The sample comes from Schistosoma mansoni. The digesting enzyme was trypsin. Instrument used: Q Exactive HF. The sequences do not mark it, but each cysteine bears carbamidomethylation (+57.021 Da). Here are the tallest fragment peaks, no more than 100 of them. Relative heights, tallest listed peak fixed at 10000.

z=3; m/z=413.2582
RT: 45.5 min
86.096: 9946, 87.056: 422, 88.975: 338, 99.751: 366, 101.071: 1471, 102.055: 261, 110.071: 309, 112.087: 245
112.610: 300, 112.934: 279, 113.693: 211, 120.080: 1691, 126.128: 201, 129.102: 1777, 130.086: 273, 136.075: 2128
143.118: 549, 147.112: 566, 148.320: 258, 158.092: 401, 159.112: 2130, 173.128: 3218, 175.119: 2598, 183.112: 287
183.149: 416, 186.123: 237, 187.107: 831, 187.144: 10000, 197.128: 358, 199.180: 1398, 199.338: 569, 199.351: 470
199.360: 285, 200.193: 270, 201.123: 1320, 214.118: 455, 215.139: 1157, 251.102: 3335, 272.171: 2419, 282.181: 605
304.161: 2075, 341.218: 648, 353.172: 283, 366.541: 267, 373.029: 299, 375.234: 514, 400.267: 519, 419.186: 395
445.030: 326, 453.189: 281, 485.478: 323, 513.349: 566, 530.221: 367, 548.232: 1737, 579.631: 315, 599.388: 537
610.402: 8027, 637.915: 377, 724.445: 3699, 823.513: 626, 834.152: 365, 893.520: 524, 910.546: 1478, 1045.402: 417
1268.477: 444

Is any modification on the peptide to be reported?
No, nothing to report.

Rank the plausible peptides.
- TLISVNPLKPR (confident)

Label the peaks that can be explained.
86.096 (imm(L/I)), 87.056 (imm(N)), 112.087 (imm(R-NH3)), 158.092 (y1-NH3), 159.112 (int(SV-CO)), 173.128 (int(IS-CO)), 175.119 (y1), 183.112 (int(IS-H2O)), 186.123 (int(VN-CO)), 187.107 (int(SV)), 187.144 (a2), 197.128 (b2-H2O), 201.123 (int(IS)), 214.118 (int(VN)), 215.139 (b2), 272.171 (y2), 400.267 (y3), 513.349 (y4), 610.402 (y5), 724.445 (y6), 823.513 (y7), 893.520 (y8-NH3), 910.546 (y8)